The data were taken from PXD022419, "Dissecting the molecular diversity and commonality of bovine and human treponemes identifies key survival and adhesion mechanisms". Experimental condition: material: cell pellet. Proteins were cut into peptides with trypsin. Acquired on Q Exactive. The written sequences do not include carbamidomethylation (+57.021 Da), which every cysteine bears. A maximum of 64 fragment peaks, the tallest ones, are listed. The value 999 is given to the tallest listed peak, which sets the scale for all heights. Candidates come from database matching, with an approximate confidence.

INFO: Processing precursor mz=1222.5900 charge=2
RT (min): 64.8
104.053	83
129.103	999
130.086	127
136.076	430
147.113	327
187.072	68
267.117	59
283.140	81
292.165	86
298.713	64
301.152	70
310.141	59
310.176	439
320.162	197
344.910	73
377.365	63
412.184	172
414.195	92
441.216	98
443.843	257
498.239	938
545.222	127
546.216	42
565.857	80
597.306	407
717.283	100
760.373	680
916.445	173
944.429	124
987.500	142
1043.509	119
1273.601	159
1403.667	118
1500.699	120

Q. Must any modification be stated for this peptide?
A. No modification to report.

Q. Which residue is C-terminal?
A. Lysine, i.e. K.

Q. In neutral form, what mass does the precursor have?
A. 2443.165 Da, the result of (m/z minus 1.00728) times 2.

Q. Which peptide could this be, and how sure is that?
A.
1. GDKEDATNLVEGLDAGVYVGMYK [almost certain]

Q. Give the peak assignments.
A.
147.113  y1+
310.176  y2+
441.216  y3+
498.239  y4+
597.306  y5+
760.373  y6+
916.445  y8+
987.500  y9+
301.152  b3+
545.222  b5+
944.429  b9+
1043.509  b10+
129.103  y1-H2O+
130.086  y1-NH3+
292.165  y2-H2O+
283.140  b3-H2O+
412.184  b4-H2O+
187.072  internal-DA
320.162  internal-GVY
104.053  immonium M
136.076  immonium Y

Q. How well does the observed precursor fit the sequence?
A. The calculated m/z is 1222.5861, so the error is +3.2 ppm.

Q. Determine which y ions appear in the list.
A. y1, y2, y3, y4, y5, y6, y8 and y9.

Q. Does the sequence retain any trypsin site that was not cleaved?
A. 1, after K3.

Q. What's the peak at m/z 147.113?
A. mz=147.113; ion=y1+; description=the last residue (K), charge 1+